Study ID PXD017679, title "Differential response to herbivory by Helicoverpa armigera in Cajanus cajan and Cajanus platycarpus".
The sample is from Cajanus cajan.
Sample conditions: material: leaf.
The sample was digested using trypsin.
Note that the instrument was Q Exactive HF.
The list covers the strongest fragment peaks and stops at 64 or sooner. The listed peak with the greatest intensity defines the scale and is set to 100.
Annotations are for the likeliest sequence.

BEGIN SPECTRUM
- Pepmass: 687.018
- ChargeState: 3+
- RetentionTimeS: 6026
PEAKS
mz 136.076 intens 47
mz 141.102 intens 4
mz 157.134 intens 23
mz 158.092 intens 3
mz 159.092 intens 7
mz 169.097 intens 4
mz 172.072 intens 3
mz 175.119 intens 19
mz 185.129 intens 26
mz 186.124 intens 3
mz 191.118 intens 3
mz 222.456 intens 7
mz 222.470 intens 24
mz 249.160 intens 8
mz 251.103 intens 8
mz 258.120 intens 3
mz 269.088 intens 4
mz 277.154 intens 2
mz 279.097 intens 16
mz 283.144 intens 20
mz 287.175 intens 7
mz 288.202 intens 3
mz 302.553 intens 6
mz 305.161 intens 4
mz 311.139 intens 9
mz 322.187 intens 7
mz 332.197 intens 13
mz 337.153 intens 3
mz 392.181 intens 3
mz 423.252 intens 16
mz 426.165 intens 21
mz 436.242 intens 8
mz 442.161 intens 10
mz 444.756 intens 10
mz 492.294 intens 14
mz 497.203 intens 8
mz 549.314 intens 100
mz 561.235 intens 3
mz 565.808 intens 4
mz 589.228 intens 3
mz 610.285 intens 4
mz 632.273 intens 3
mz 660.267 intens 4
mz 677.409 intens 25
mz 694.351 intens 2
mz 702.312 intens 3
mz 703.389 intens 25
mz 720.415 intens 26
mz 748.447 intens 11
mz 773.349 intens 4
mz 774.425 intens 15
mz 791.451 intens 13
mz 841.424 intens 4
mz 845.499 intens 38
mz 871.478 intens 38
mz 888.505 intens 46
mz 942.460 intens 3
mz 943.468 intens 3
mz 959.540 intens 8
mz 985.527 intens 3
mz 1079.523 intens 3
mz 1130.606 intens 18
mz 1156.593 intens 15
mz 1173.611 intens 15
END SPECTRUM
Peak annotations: none
Ranking: no peptide assigned
Measured neutral mass: 2058.032 Da